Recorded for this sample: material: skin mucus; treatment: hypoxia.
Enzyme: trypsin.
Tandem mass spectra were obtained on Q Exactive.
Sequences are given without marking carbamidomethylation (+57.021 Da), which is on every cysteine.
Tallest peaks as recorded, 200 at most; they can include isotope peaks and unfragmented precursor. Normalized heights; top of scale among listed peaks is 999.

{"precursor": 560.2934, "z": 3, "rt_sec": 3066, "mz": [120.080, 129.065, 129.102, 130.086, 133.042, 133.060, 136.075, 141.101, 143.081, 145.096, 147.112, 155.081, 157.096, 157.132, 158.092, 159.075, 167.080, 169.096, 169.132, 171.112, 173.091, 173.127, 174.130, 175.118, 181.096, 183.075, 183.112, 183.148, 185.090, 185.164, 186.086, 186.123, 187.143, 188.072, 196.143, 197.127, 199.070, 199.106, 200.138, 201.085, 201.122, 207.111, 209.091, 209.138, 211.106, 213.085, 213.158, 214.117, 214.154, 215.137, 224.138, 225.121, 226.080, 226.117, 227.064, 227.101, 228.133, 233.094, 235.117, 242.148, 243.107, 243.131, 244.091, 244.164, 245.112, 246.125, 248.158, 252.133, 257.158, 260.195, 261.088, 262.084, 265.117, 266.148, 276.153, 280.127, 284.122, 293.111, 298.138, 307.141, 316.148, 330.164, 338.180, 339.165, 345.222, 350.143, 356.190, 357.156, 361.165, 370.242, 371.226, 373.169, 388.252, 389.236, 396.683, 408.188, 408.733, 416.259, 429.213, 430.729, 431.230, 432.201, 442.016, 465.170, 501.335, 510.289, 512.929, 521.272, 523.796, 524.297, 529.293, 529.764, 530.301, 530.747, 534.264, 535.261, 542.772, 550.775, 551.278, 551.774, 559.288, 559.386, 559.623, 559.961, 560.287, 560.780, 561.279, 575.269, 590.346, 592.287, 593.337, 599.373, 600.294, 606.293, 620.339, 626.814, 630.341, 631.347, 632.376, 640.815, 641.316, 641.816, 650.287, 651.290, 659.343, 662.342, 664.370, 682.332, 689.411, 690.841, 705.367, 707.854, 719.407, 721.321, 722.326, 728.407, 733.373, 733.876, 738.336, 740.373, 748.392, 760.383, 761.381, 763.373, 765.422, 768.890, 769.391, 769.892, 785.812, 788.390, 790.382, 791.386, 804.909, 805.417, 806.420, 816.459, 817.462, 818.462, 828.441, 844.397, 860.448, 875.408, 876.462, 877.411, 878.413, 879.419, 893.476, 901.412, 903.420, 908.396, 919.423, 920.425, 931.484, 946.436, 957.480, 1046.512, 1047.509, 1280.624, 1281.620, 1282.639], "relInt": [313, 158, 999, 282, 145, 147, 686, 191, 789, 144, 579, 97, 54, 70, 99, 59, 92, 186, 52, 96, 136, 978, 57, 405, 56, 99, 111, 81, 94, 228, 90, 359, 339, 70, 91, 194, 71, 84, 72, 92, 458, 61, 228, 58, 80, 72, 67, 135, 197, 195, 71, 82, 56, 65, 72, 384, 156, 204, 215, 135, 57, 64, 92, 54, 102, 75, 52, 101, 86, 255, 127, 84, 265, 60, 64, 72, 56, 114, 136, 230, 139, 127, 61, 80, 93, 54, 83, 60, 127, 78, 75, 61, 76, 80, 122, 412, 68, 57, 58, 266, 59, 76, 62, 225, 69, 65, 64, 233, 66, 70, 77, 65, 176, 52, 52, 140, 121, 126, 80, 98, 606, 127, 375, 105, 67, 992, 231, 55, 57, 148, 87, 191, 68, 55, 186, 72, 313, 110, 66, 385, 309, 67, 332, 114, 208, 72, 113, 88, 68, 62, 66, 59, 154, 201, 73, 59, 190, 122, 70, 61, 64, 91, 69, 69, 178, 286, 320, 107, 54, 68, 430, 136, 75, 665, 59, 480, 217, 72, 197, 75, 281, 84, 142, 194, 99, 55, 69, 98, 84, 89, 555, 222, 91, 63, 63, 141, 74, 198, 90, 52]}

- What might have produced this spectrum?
  AAAGKPHDDPSMLQLK
Confidence: almost certain, 99%

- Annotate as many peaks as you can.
  129.102 = y1-18; 143.081 = b2; 147.112 = y1; 816.459 = y7; 640.815 = y11^2; 186.123 = a3; 769.391 = y14^2 isotope; 641.316 = y11^2 isotope; 768.890 = y14^2; 130.086 = y1-17; 260.195 = y2; 465.170 = internal PHDD; 817.462 = y7 isotope; 1280.624 = y11; 733.373 = y13^2; 719.407 = y6; 592.287 = y10^2; 1046.512 = y9; 214.117 = b3; 733.876 = y13^2 isotope; 769.892 = y14^2 2nd isotope; 760.383 = y14-17^2; 931.484 = y8; 1281.620 = y11 isotope; 257.158 = internal AGK; 370.242 = y3-18; 432.201 = b9^2; 388.252 = y3; 371.226 = y3-17; 1047.509 = y9 isotope; 818.462 = y7 2nd isotope; 501.335 = y4; 408.733 = y7^2; 641.816 = y11^2 2nd isotope; 560.287 = parent^3; 632.376 = y5; 512.929 = y14^3; 429.213 = internal PSML; 350.143 = internal PHD